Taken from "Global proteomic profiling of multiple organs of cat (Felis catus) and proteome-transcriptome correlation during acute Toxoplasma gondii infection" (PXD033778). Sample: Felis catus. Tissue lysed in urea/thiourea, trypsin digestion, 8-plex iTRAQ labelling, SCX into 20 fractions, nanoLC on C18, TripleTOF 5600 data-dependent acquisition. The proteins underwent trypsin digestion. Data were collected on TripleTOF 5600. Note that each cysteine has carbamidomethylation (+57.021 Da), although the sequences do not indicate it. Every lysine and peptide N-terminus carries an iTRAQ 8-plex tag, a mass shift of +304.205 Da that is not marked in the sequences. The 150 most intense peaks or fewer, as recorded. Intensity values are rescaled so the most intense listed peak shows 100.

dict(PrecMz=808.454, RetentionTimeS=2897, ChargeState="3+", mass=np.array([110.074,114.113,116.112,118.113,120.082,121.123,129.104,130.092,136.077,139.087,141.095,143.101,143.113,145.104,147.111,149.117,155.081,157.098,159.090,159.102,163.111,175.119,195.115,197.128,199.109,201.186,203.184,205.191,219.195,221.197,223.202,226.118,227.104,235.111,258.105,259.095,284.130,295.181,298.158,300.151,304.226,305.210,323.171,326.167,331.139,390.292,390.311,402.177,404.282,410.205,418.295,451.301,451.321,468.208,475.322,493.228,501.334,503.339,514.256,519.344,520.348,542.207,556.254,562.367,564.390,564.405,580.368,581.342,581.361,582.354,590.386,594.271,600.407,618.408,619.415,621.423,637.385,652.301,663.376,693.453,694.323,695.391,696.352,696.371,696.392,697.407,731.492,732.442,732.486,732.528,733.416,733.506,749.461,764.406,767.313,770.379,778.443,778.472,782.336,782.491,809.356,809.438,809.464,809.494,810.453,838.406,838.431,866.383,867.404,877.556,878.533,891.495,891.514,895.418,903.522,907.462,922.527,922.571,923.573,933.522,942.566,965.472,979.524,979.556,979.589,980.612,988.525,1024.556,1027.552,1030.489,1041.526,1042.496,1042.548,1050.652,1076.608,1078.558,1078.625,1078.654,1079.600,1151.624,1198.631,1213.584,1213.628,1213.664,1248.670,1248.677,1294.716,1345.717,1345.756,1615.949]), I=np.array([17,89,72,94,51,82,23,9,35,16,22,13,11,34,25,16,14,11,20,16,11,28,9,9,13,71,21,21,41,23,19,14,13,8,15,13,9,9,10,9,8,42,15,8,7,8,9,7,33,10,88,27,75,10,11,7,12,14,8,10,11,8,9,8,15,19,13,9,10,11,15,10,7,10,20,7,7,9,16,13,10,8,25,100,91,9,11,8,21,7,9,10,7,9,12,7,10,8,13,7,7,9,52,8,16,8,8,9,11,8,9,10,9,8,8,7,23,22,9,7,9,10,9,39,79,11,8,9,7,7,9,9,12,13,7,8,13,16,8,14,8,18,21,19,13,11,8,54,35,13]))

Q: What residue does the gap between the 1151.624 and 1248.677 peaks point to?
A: Gap 97.053: proline (P), residue mass 97.053.

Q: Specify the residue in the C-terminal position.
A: Lysine [K].

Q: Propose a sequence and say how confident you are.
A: LYDILGVPPGASENELK (prob. 99%)

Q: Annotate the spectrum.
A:
mz,ion
114.113,tag reporter
116.112,tag reporter
118.113,tag reporter
121.123,tag reporter
136.077,Imm-Y
226.118,PGA internal
323.171,PPGA internal
390.311,a1
410.205,PPGAS internal
418.295,b1
451.321,y1
564.405,y2
581.361,b2
693.453,y3
696.392,b3
922.571,b5
923.573,b5 13C
979.589,b6
1050.652,a7
1076.608,y7-H2O
1078.654,b7
1151.624,y8
1248.677,y9
1345.717,y10

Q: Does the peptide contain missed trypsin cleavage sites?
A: No missed cleavages.

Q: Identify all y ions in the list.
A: y1, y2, y3, y8, y9 and y10.